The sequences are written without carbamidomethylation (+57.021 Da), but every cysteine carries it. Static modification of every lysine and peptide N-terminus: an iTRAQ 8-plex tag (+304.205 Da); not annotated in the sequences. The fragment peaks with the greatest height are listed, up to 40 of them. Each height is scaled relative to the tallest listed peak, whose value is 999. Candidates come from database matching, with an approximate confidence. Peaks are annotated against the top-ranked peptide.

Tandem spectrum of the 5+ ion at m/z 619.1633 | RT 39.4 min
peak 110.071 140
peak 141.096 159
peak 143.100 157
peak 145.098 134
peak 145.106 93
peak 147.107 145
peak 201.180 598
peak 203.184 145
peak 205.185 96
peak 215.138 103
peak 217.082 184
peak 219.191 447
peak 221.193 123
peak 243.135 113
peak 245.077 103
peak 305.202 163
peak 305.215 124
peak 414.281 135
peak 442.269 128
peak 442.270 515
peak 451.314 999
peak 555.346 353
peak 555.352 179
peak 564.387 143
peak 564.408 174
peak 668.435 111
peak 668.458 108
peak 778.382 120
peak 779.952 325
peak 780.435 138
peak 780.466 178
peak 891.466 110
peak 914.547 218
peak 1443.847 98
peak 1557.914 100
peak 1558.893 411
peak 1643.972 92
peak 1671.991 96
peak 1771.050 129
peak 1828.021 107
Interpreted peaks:
  451.314 y1
  564.408 y2
  442.270 b1
  555.352 b2
  668.435 b3
  1558.893 b8
  779.952 b8^2+
  1671.991 b9
  1771.050 b10
  914.547 b11^2+
  414.281 a1
  217.082 int. TD
  245.077 int. DE
  778.382 int. KDDD
  110.071 immonium H
Call: HLILKDDDIVGILETDEIK
Posterior probability: 99%
Modifications: only the fixed ones
Chemical formula: C118[13C]21H235N32[15N]3O42
Monoisotopic mass: 3090.7944 Da
Error: -4.6 ppm
Explained intensity: 48%
Bond coverage: 9 of 18
Observed mass: 3090.780 Da
Order taken from the database: L4-D8, I12-E17

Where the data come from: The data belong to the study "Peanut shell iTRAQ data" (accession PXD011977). This one is from Arachis hypogaea. Proteomic identification and quantitation of peanut shells under different treatment conditions. Samples were iTRAQ-labelled, pooled into two multiplexed sets, and each set was separated into high-pH reversed-phase fractions analysed by LC-MS/MS. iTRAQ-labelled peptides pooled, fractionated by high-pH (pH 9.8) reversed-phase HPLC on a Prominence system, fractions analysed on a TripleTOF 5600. Experimental condition: run type: fraction series; material: shell; extract: high-pH reversed-phase peptide fraction; itraq channels: mixed treatment conditions. Digestion was done with trypsin. Data acquired on TripleTOF 5600.